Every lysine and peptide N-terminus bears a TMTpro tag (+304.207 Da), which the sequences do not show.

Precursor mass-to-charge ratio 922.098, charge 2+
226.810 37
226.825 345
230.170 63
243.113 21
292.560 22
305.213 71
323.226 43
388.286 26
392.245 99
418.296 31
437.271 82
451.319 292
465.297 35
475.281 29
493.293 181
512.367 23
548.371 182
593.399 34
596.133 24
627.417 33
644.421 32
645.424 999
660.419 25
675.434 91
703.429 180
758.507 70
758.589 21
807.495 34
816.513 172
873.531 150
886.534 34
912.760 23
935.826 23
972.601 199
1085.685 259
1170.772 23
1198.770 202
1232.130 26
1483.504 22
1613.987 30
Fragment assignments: whole tag at 305.21 | b1 at 392.25 | y1 at 451.32 | a2 at 465.30 | b2-H2O at 475.28 | b2 at 493.29 | y2 at 548.37 | internal-PIIGVL at 593.40 | y3-H2O at 627.42 | y3 at 645.42 | a4 at 675.43 | b4 at 703.43 | y4 at 758.51 | b5 at 816.51 | b6 at 873.53 | b7 at 972.60 | b8 at 1085.69 | a9 at 1170.77 | b9 at 1198.77
Match: STPIIGVLIPPK
Confidence in the match: 0.99
Share of listed intensity explained: 77%
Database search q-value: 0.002
Source protein: Uncharacterized protein (Bd3355, Q6MI24)
Protein positions: 514-525
Protein's organism: Bdellovibrio bacteriovorus
Neutral mass: 1842.181 Da
Residues the ladder does not order: P3-I4

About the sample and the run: Derived from Bdellovibrio bacteriovorus HD100. Digested with trypsin. Acquired on Orbitrap Fusion Lumos.